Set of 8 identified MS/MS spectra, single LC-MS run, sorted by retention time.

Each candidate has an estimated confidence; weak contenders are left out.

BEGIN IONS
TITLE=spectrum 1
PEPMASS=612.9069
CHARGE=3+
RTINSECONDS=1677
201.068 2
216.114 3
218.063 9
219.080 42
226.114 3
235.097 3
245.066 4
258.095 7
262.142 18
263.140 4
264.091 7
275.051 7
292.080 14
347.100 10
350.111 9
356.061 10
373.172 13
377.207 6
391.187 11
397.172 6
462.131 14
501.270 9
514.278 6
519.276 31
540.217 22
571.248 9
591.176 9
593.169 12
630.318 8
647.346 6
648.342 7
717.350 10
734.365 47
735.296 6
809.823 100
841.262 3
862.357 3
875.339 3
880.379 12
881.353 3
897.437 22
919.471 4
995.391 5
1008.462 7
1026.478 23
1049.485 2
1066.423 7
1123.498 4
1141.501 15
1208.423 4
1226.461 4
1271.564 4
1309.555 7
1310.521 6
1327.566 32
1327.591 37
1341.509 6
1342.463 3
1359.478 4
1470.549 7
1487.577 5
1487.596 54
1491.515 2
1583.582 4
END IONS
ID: SMMC[Carbamidomethyl]GEDEYSQKEDK
Confidence: 99%
Peak identities:
201.07  b2-H2O
219.08  b2
262.14  y2
292.08  internal-MC[Carbamidomethyl]
347.10  internal-C[Carbamidomethyl]GE
373.17  y3-H2O
391.19  y3
462.13  internal-C[Carbamidomethyl]GED
501.27  y4-H2O
519.28  y4
540.22  y13+++
571.25  y9++
630.32  y5-NH3
647.35  y5
717.35  y6-NH3
734.37  y6
735.30  y12-H2O++
809.82  y13++
875.34  y14++
897.44  y7
1008.46  y8-H2O
1026.48  y8
1123.50  y9-H2O
1141.50  y9
1309.56  y11-H2O
1310.52  y11-NH3
1327.57  y11
1470.55  y12-NH3
1487.60  y12

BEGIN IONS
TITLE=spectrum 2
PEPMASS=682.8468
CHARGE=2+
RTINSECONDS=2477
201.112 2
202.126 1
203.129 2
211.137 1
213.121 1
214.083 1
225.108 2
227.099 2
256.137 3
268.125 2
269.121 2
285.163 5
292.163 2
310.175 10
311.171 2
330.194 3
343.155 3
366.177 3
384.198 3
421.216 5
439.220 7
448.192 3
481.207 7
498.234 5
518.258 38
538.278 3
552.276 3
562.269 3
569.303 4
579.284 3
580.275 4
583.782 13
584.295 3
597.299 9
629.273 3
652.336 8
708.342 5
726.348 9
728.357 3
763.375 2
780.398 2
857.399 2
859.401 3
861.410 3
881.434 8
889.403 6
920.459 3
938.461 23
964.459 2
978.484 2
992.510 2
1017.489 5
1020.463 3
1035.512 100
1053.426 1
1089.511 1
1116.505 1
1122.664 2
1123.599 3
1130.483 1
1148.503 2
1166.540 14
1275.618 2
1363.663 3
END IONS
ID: VVMPGTQNVEYK
Confidence: 99%
Peak identities:
310.18  y2
421.22  y3-H2O
439.22  y3
498.23  internal-PGTQN
518.26  y9++
538.28  y4
583.78  y10++
597.30  internal-PGTQNV
652.34  y5
763.38  y6-NH3
780.40  y6
881.43  y7
920.46  y8-H2O
938.46  y8
1017.49  y9-H2O
1035.51  y9
1166.54  y10

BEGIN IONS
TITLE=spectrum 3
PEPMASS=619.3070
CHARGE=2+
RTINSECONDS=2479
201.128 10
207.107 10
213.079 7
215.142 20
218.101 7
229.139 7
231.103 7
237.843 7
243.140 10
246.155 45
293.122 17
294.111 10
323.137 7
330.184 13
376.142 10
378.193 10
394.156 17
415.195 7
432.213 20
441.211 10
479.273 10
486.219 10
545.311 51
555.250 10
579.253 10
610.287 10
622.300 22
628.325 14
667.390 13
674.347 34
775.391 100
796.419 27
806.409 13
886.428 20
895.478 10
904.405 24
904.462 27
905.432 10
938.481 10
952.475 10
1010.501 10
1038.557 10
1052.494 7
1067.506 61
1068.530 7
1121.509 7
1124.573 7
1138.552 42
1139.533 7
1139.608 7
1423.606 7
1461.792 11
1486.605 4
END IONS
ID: VAYETELADAR
Confidence: 99%
Peak identities:
246.16  y2
415.20  y4-NH3
432.21  y4
545.31  y5
674.35  y6
775.39  y7
806.41  b7
886.43  y8-H2O
1067.51  y9
1121.51  y10-NH3
1138.55  y10

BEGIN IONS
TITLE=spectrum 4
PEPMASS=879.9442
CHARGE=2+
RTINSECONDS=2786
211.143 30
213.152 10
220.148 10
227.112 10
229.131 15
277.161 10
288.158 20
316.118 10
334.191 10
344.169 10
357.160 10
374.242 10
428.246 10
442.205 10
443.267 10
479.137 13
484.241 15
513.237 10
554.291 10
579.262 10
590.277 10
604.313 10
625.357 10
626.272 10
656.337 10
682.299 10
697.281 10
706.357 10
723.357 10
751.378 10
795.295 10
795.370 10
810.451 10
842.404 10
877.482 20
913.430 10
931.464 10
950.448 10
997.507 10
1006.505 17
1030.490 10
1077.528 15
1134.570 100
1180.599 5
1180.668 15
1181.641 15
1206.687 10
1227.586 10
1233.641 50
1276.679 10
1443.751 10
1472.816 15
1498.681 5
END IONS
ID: EGEPLVGAETTDVSAVGK
Confidence: 90%
Peak identities:
316.12  b3
374.24  y4
443.27  y5-H2O
877.48  y9
1006.51  y10
1077.53  y11
1134.57  y12
1233.64  y13
1443.75  y15

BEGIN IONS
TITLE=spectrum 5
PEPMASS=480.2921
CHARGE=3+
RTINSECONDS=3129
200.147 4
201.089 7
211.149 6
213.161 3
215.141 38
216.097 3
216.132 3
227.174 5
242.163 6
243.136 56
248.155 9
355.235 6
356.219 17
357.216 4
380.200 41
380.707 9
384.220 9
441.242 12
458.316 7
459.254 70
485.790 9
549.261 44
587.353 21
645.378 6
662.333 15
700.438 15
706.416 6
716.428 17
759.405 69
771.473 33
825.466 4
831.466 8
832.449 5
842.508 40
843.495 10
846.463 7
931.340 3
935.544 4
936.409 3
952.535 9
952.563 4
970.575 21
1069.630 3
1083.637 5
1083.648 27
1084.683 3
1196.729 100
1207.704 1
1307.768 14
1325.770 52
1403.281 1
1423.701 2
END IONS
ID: IELLQAALKPNTK
Confidence: 99%
Peak identities:
215.14  a2
216.10  internal-NT
227.17  internal-LL
243.14  b2
355.24  internal-LLQ
356.22  b3
441.24  y4-H2O
459.25  y4
485.79  y9++
587.35  y5
700.44  y6
771.47  y7
842.51  y8
952.56  y9-H2O
970.58  y9
1083.65  y10
1196.73  y11
1307.77  y12-H2O
1325.77  y12

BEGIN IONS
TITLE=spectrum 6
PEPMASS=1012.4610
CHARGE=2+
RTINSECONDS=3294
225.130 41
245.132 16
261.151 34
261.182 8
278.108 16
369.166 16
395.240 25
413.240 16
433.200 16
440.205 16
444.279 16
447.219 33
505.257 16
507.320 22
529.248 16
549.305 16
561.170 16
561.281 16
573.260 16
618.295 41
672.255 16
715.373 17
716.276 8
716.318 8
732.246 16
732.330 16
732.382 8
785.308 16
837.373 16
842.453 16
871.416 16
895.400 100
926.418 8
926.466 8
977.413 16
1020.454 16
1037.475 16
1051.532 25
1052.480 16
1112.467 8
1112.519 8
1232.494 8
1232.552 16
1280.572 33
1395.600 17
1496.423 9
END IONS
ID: ELGLSEDNDGVYNGNWGGK
Confidence: 90%
Peak identities:
261.15  y3
413.24  b4
561.28  y5
618.30  y6
732.33  y7
895.40  y8
1112.47  b11-NH3
1280.57  y12
1395.60  y13

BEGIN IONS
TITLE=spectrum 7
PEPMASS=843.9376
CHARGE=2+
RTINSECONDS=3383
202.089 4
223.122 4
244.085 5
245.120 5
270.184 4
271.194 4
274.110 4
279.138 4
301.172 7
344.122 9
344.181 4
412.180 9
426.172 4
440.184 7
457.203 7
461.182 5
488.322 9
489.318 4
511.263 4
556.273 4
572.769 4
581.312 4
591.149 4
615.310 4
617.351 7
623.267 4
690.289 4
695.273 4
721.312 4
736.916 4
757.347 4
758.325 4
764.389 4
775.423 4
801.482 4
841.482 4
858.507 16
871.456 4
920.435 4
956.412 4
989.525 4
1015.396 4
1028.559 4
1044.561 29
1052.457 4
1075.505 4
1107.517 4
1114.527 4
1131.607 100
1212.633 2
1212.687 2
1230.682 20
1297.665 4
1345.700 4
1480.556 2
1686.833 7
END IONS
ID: LGGNDVSGEQLEILSR
Confidence: 90%
Peak identities:
245.12  y2-NH3
344.12  internal-GGND
440.18  b5-NH3
457.20  b5
488.32  y4
556.27  b6
617.35  y5
841.48  y7-NH3
858.51  y7
1044.56  y9
1131.61  y10
1230.68  y11
1345.70  y12

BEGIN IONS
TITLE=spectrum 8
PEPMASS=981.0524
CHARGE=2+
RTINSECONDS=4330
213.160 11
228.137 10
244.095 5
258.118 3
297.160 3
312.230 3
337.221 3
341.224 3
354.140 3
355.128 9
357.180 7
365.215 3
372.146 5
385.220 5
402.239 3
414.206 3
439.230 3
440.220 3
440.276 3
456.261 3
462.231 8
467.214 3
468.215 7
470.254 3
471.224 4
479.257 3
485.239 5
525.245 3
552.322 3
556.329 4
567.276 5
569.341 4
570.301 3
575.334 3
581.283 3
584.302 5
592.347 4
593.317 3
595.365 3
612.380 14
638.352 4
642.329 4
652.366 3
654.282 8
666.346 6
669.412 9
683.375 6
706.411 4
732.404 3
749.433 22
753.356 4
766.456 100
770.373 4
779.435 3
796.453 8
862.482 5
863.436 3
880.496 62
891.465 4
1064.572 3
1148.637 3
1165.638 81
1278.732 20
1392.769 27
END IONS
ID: IVVQENLWVNPGPINLR
Confidence: 99%
Peak identities:
213.16  b2
244.10  internal-EN
312.23  b3
357.18  internal-VQE
365.22  internal-PGPI
385.22  y3-NH3
402.24  y3
479.26  internal-PGPIN
569.34  b5
592.35  internal-PGPINL
595.37  y5-NH3
612.38  y5
652.37  y6-NH3
666.35  b6-NH3
669.41  y6
683.38  b6
749.43  y7-NH3
766.46  y7
779.44  b7-NH3
796.45  b7
880.50  y8
1064.57  b9-NH3
1148.64  y10-NH3
1165.64  y10
1278.73  y11
1392.77  y12

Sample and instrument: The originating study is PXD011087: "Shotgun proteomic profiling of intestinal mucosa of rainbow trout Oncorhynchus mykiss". The sample is from Oncorhynchus mykiss. Digestion enzyme: trypsin. Data acquired on TripleTOF 5600.